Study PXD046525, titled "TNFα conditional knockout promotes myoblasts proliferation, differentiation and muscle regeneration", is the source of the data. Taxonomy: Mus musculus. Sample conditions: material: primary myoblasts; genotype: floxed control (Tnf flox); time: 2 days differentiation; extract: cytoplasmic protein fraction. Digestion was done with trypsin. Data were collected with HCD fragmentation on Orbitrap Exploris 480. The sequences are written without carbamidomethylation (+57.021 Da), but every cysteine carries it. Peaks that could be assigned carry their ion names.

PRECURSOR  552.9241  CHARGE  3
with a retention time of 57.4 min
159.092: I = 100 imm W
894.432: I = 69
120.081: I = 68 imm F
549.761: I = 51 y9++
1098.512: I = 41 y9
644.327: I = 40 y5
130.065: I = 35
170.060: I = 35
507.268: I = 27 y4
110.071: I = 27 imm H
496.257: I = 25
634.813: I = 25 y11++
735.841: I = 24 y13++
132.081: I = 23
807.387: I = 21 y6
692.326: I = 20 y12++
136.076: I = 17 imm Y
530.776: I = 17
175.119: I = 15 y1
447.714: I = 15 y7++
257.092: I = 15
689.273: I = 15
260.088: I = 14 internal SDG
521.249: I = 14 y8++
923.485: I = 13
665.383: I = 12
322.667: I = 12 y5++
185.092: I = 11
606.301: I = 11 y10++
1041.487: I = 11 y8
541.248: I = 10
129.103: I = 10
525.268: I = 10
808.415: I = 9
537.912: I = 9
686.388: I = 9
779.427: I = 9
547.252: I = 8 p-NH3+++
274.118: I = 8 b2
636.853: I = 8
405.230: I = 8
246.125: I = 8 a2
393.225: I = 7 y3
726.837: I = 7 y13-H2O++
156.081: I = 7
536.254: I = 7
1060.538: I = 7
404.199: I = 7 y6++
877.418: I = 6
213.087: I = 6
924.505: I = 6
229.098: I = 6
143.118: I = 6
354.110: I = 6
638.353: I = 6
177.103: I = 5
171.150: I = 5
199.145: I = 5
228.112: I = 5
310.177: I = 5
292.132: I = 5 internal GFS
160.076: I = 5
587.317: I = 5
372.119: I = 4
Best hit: WSDGLGFSYHNFAR (confident)
PTMs: none; Elemental formula: C77H101N21O21; Calculated monoisotopic mass: 1655.7481 Da; Precursor error: +1.4 ppm; Explained intensity: 57%; From protein: C-type mannose receptor 2 (Mrc2, Q64449); Protein positions: 760-773; Protein's organism: Mus musculus; Neutral mass: 1655.750 Da